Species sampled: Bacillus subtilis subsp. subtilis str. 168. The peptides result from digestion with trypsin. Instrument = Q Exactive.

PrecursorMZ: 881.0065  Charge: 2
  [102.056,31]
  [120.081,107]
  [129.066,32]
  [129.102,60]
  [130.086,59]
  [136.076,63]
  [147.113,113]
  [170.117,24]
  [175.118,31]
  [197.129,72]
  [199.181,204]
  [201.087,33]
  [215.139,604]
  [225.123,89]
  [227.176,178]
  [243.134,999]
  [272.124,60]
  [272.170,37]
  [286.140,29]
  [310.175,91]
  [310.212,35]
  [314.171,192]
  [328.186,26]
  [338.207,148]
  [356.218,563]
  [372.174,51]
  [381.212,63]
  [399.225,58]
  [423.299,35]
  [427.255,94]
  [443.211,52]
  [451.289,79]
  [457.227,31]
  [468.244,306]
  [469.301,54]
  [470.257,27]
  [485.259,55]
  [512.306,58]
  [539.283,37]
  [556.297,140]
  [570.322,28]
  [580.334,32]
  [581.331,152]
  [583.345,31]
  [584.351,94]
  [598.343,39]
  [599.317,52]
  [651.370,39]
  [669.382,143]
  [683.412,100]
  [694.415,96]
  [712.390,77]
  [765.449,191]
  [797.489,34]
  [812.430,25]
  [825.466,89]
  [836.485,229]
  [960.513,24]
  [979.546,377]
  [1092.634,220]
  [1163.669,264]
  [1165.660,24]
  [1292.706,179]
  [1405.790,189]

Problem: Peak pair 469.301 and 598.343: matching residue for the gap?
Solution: It works out to 129.042, which fits glutamate (E) (residue mass 129.043).

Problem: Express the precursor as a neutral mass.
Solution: It comes to 1759.998 Da, via (m/z − 1.00728) × 2.

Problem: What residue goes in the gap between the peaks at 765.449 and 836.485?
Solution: A residue mass of 71.037, that of alanine (A), matches the observed gap of 71.036.

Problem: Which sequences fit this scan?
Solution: {"EIIIEAIE[+14.0157]AALISAYK": "90%"}

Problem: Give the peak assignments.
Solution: 102.056 is a1, 129.102 is y1-H2O, 130.086 is y1-NH3, 136.076 is immonium Y, 147.113 is y1, 199.181 is int. II-CO, 201.087 is int. EA, 215.139 is a2, 225.123 is b2-H2O, 227.176 is int. II, 243.134 is b2, 286.140 is int. E[+14.0157]AA, 310.175 is y2, 314.171 is int. IEA, 328.186 is int. AIE[+14.0157], 338.207 is b3-H2O, 356.218 is b3, 381.212 is y3, 399.225 is int. AIE[+14.0157]A, 427.255 is int. IIEA, 451.289 is b4-H2O, 457.227 is int. EAIE[+14.0157], 468.244 is y4, 469.301 is b4, 580.334 is b5-H2O, 581.331 is y5, 598.343 is b5, 651.370 is b6-H2O, 669.382 is b6, 694.415 is y6, 765.449 is y7, 836.485 is y8, 979.546 is y9, 1092.634 is y10, 1163.669 is y11, 1292.706 is y12, 1405.790 is y13

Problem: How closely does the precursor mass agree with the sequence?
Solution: With a calculated m/z of 881.0059, the error comes to +0.7 ppm.

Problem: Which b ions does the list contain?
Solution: b2, b3, b4, b5 and b6.